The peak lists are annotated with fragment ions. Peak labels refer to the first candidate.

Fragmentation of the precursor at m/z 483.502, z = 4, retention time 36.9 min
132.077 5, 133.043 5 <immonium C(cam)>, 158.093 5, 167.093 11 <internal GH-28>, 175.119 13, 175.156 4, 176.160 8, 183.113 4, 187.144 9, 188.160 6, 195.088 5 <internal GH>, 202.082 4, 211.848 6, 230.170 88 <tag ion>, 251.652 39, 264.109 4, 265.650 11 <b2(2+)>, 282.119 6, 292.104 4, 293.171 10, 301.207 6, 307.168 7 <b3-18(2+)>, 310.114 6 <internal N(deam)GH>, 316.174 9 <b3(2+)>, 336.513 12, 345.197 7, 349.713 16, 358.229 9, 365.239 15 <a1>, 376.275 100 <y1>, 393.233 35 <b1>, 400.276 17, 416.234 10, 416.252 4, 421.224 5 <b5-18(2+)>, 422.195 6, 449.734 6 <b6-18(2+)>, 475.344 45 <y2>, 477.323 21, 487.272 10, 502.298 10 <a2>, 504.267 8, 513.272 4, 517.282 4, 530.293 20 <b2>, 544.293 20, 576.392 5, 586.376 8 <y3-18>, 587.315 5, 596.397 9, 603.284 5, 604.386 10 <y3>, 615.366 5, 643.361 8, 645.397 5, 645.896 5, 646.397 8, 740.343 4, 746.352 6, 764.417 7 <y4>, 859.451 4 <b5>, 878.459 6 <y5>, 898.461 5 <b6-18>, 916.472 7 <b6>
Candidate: (tmt)-YHTIN(deam)GHNC(cam)EVK(tmt)
Estimated confidence: 0.98
Next best: none
Formula: C78[13C]8H133N21[15N]2O25S
Calculated mass: 1929.9773 Da
Intensity explained: 55%
Bonds covered: 10 of 11
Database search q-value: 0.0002
Neutral mass: 1929.979 Da
Order not shown by the fragments: I4-N5

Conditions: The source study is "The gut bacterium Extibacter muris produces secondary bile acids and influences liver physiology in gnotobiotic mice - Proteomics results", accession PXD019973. The analysed material came from Mus musculus. Conditions of this sample: material: liver. The peptides result from digestion with trypsin. MS/MS acquired on Q Exactive HF.